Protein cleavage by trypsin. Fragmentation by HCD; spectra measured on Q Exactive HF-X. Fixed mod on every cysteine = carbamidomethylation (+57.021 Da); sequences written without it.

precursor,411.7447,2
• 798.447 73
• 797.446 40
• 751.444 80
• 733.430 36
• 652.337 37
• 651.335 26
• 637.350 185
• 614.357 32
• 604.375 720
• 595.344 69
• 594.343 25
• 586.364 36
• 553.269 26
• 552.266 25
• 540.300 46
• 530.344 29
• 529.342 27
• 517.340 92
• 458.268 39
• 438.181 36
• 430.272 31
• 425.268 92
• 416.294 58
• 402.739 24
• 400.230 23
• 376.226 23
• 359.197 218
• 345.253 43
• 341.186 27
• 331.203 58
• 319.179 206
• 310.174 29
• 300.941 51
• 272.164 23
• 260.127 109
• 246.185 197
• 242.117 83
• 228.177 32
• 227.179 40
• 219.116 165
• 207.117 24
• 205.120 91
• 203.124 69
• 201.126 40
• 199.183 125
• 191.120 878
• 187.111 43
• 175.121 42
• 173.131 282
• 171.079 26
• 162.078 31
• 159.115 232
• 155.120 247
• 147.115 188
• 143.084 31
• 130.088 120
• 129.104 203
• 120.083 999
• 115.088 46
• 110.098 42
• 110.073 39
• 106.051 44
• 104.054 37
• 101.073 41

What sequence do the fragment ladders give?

Precursor m/z 411.7447, charge 2+, neutral mass 821.475 Da.

y series read C-terminus first; origin at water plus a proton (19.018):
y1 147.115: +128.097 = K
y2 246.185: +99.070 = V
y3 345.253: +99.068 = V
y4 416.294: +71.041 = A
y5 517.340: +101.046 = T
y6 604.375: +87.035 = S
y7 751.444: +147.069 = F
End of the y ladder to MH+: 71.04 = A

Sequence matched: AFSTAVVK (theoretical mass 821.465 Da).

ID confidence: 99%
Peak annotations:
* 120.083 = immonium F
* 129.104 = y1-H2O
* 130.088 = y1-NH3
* 147.115 = y1
* 191.120 = a2
* 219.116 = b2
* 242.117 = internal-STA-H2O
* 246.185 = y2
* 260.127 = internal-STA
* 272.164 = internal-TAV
* 345.253 = y3
* 359.197 = internal-STAV
* 376.226 = y7 2+
* 402.739 = parent-H2O 2+
* 416.294 = y4
* 517.340 = y5
* 586.364 = y6-H2O
* 604.375 = y6
* 733.430 = y7-H2O
* 751.444 = y7